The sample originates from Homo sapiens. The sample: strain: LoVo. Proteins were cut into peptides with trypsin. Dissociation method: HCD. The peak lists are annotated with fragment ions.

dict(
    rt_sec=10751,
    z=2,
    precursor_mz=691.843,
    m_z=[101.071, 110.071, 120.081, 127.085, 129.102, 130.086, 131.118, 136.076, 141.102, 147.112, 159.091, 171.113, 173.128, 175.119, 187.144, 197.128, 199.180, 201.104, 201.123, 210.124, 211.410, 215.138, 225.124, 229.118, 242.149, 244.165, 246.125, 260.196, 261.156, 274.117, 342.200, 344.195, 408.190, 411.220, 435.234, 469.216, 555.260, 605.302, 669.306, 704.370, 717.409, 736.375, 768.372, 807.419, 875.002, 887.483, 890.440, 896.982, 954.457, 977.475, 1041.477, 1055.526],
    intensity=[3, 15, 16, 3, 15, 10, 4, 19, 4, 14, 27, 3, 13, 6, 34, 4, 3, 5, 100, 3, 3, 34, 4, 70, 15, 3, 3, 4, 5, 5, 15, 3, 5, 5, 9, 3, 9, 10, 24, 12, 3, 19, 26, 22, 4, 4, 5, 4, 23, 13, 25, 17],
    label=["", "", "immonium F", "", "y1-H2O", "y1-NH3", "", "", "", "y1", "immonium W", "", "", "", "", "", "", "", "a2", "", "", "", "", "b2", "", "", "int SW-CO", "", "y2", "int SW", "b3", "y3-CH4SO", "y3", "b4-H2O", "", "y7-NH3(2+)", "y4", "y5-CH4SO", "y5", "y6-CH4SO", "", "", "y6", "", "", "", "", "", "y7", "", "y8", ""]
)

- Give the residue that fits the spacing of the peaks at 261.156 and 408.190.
  Here the gap is 147.034, a match for methionine (M) with oxidation with its residue mass of 147.035.

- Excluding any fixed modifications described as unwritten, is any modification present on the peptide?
  Yes, as follows: oxidation on M9.

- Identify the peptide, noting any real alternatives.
  1. DILSWVNFM[Oxidation]NK (prob. 99%)

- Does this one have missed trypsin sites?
  Zero.

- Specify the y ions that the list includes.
  y1, y2, y3, y4, y5, y6, y7 and y8.

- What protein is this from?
  Midasin (MDN1, Q9NU22), residues 1604 to 1614.